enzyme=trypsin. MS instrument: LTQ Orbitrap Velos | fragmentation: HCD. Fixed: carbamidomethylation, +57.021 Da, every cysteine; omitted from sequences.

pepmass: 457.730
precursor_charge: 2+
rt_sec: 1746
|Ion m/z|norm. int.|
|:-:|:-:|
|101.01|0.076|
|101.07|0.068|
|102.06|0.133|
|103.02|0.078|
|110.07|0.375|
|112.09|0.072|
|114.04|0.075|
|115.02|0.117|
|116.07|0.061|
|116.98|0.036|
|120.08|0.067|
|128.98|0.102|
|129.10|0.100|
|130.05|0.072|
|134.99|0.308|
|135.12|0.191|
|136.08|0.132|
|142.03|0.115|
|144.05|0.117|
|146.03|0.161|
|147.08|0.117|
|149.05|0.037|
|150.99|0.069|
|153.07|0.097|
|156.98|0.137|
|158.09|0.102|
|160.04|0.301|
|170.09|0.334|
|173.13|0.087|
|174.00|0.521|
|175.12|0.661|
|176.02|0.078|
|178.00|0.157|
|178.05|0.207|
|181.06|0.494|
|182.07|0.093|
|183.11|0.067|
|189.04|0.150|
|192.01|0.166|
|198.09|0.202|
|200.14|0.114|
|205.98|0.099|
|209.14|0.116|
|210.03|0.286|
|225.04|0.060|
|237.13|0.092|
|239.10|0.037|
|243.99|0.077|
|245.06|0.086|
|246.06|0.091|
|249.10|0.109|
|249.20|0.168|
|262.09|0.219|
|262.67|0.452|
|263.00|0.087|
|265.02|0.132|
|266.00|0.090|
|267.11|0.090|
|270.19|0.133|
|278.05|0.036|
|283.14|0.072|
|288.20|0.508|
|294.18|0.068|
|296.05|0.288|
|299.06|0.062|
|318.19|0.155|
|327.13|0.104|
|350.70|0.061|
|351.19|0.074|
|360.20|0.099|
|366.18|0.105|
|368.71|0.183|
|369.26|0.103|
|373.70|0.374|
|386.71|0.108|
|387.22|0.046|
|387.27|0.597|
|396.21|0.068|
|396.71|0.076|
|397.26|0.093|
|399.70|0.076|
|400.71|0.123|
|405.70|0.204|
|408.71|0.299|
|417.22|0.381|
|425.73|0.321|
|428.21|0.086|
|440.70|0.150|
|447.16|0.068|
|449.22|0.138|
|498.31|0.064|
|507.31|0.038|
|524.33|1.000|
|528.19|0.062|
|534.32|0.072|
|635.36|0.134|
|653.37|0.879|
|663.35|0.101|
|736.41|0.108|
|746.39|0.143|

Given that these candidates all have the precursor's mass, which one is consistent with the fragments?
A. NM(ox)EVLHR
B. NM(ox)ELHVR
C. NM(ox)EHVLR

Answer: C
Matched b and y ion counts: 6 for A, 6 for B and 9 for C.

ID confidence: confident
Fragment matches: 175.12 = y1 +R, 288.20 = y2 +L, 387.27 = y3 +V, 524.33 = y4 +H, 262.67 = y4^2+, 653.37 = y5 +E, 400.71 = y6^2+ +M(ox), 262.09 = b2 +NM(ox), 528.19 = b4 +EH, 158.09 = y1-17, 270.19 = y2-18, 369.26 = y3-18, 507.31 = y4-17, 635.36 = y5-18, 318.19 = y5-18^2+, 736.41 = y6-64, 368.71 = y6-64^2+, 198.09 = b2-64, 245.06 = b2-17, 327.13 = b3-64, 425.73 = p-64^2+, 449.22 = p-17^2+, 366.18 = internal-EHV, 102.06 = Imm-E, 110.07 = Imm-H, 112.09 = Imm-R-17